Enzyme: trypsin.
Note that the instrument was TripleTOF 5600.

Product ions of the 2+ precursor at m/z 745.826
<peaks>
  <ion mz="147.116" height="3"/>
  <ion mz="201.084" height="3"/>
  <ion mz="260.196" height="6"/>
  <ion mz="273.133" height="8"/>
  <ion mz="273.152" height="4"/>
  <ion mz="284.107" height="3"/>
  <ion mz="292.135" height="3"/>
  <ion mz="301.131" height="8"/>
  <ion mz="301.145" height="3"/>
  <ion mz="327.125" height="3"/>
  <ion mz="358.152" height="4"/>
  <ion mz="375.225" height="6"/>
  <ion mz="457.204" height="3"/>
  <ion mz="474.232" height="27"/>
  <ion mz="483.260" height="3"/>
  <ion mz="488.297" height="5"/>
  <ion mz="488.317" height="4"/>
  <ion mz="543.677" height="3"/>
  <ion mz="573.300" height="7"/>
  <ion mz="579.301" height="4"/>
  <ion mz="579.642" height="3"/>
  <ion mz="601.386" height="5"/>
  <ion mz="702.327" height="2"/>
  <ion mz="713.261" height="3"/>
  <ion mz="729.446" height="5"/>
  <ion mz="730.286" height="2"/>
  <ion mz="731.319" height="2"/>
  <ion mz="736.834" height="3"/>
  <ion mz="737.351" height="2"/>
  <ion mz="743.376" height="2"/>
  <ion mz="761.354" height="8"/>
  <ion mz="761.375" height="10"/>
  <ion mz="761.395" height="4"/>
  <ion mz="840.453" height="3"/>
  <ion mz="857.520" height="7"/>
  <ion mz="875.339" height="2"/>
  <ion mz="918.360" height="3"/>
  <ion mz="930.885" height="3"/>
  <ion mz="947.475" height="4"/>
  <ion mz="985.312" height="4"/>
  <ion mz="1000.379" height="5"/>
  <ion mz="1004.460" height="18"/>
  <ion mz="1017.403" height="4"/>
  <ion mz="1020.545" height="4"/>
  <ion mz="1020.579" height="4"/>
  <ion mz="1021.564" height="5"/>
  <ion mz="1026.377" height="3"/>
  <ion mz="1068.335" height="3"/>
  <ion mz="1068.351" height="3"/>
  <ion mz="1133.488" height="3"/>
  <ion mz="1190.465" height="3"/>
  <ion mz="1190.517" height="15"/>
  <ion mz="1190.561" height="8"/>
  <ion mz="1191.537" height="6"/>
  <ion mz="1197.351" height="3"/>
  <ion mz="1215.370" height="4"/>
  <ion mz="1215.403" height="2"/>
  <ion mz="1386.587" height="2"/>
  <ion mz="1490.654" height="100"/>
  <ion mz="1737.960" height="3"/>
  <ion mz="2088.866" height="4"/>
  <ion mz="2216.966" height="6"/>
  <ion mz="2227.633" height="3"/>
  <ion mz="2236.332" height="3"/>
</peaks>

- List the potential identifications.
  NWGEGWGMVPSDR
Estimated confidence: almost certain, 99%

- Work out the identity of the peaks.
  474.232 y4, 573.300 y5, 761.354 y7, 1004.460 y9, 1133.488 y10, 1190.517 y11, 301.131 b2, 358.152 b3, 730.286 b6, 918.360 b8, 457.204 y4-NH3, 284.107 b2-NH3, 713.261 b6-NH3, 1000.379 b9-NH3, 273.133 a2, 736.834 precursor-H2O(2+), 1490.654 precursor

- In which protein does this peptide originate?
  Alpha-amylase (Q8C5B4), residues 291 to 303; the same sequence is also encoded elsewhere (other genes: 1).